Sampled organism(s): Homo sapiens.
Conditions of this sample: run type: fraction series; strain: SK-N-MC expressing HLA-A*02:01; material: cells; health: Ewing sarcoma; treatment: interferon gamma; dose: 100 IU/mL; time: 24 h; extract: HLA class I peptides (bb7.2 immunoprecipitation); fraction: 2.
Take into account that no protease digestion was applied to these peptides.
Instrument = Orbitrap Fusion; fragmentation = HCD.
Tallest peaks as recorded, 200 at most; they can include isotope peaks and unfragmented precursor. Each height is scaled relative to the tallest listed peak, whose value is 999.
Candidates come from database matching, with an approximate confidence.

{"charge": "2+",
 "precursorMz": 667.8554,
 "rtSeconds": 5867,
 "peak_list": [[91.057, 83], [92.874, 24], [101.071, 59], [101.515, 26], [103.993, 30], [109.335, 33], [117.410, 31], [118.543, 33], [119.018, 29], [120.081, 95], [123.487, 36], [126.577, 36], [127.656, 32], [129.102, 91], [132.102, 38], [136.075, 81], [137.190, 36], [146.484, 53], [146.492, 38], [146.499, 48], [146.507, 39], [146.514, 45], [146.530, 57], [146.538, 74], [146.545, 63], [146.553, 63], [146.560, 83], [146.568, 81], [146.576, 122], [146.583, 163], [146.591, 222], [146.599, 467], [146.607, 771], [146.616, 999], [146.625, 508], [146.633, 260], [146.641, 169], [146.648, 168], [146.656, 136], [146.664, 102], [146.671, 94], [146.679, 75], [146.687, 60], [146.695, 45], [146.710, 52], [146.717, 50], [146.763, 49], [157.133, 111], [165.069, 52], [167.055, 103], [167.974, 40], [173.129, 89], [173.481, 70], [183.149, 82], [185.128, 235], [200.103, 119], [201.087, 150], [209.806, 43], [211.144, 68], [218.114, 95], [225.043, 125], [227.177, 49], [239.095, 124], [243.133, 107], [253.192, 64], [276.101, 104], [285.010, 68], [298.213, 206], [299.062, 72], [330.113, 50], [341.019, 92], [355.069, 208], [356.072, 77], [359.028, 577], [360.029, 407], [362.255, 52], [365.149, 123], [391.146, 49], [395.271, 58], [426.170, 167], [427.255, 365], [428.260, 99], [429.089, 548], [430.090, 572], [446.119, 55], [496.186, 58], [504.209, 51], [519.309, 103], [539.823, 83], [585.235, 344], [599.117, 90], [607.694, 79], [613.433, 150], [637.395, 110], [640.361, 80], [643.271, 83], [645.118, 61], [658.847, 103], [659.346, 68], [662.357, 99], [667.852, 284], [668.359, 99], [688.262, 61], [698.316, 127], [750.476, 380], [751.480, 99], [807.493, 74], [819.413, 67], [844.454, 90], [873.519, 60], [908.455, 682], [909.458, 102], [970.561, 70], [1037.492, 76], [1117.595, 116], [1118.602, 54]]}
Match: ALLEPLLGYM[Oxidation]QA (prob. 99%)
Modifications: oxidation on M10
Molecular formula: C61H99N13O18S
Mass error: +0.8 ppm
Bond coverage: 8 of 11
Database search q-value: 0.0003
From protein: DCC-interacting protein 13-alpha (APPL1, Q9UKG1)
Residues: 195-206
Protein's organism: Homo sapiens
Precursor neutral mass: 1333.696 Da
Order not fixed by the main ion series: A1-L2, P5-L6, Q11-A12
Matched peaks: 101.071 is imm Q | 136.075 is imm Y | 157.133 is a2 | 185.128 is b2 | 200.103 is y2-H2O | 201.087 is y2-NH3 | 218.114 is y2 | 298.213 is b3 | 365.149 is y3 | 427.255 is b4 | 428.260 is b4 13C | 496.186 is int(GYM[Oxidation]Q) | 585.235 is y5 | 637.395 is b6 | 658.847 is precursor-H2O(2+) | 659.346 is precursor-H2O(2+) 13C | 667.852 is precursor(2+) | 668.359 is precursor(2+) 13C | 698.316 is y6 | 750.476 is b7 | 751.480 is b7 13C | 807.493 is b8 | 844.454 is y8-CH4SO | 908.455 is y8 | 909.458 is y8 13C | 970.561 is b9 | 1037.492 is y9 | 1117.595 is b10 | 1118.602 is b10 13C